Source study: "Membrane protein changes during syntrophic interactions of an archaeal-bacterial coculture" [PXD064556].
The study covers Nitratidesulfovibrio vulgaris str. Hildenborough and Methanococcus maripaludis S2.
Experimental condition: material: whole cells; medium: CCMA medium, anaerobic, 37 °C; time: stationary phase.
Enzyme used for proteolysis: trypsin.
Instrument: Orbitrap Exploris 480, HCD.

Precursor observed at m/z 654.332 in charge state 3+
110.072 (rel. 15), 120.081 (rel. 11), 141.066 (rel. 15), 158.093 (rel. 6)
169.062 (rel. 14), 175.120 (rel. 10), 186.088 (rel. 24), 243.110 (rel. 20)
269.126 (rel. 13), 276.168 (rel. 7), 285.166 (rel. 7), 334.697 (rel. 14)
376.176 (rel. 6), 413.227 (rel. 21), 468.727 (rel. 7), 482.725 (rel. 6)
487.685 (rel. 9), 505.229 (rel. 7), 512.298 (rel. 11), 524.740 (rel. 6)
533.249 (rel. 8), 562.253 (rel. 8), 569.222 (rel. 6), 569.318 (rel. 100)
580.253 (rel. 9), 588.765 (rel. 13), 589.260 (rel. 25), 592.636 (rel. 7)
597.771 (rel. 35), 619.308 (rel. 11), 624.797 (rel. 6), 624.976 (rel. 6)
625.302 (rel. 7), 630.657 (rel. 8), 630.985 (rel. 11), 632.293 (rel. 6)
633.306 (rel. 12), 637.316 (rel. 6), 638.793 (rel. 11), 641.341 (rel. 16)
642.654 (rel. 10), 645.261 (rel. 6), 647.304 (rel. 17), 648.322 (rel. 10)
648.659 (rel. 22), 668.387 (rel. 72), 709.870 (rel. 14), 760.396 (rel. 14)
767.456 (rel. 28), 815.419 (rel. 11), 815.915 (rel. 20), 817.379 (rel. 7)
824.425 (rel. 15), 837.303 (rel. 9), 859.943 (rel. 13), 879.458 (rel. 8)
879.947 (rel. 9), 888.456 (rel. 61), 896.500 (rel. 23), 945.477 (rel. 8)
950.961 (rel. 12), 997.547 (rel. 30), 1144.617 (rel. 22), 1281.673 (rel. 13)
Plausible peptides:
1. ANGAQTHHFTEVVGVHTR (0.99)
Molecular formula: C84H129N29O26; Calculated monoisotopic mass: 1959.9664 Da; Matched intensity: 81%; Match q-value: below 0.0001; Organism: Nitratidesulfovibrio vulgaris; Precursor neutral mass: 1959.974 Da
Annotated peaks:
569.318 → y5
668.387 → y6
888.456 → y16²⁺
597.771 → b11²⁺
997.547 → y9
767.456 → y7
589.260 → b11-NH3²⁺
186.088 → b2
896.500 → y8
648.659 → p-NH3³⁺
1144.617 → y10
413.227 → y3
815.915 → y14-NH3²⁺
243.110 → b3
647.304 → b12²⁺
641.341 → y11²⁺
110.072 → immonium H
824.425 → y14²⁺
334.697 → y6²⁺
169.062 → b2-NH3
709.870 → y12²⁺
760.396 → y13²⁺
588.765 → b11-H2O²⁺
859.943 → y15²⁺
1281.673 → y11
638.793 → b12-NH3²⁺
815.419 → y14-H2O²⁺
120.081 → immonium F
512.298 → y4
175.120 → y1
879.947 → y16-NH3²⁺
630.657 → y17³⁺
533.249 → b10²⁺
945.477 → y17²⁺
285.166 → y5²⁺
817.379 → b8
276.168 → y2
592.636 → y16³⁺
376.176 → THH internal
158.093 → a2
482.725 → b9²⁺
524.740 → b10-NH3²⁺